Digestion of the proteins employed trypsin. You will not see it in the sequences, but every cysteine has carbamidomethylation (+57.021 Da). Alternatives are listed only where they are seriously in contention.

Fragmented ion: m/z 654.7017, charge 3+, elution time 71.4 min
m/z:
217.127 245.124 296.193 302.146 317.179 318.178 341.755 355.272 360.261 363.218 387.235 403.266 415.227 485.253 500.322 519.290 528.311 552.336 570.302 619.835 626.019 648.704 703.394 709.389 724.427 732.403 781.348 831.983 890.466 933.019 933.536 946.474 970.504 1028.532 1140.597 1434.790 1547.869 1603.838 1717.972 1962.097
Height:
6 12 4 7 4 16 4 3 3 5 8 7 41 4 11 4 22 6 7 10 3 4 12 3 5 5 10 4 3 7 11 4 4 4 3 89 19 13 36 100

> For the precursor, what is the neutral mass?
1961.083 Da, obtained as 3 × (m/z − 1.00728).

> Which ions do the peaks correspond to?
703.39 is y7 | 485.25 is y9^2 | 570.30 is y11^2 | 619.84 is y12^2 | 1434.79 is y14 | 1547.87 is y15 | 1717.97 is y17 | 933.02 is y18^2 | 245.12 is b2 | 302.15 is b3 | 415.23 is b4 | 528.31 is b5 | 724.43 is b7 | 709.39 is b14^2 | 1603.84 is b16 | 217.13 is a2 | 387.24 is a4 | 500.32 is a5 | 648.70 is prec-H2O^3 | 1962.10 is prec | 296.19 is int. PVV | 318.18 is int. FGL

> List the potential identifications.
PFGLIPVVLGHEGTGEIVK
P(correct): 99%
Other possibilities: none

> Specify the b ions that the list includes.
b2, b3, b4, b5, b7, b14 and b16.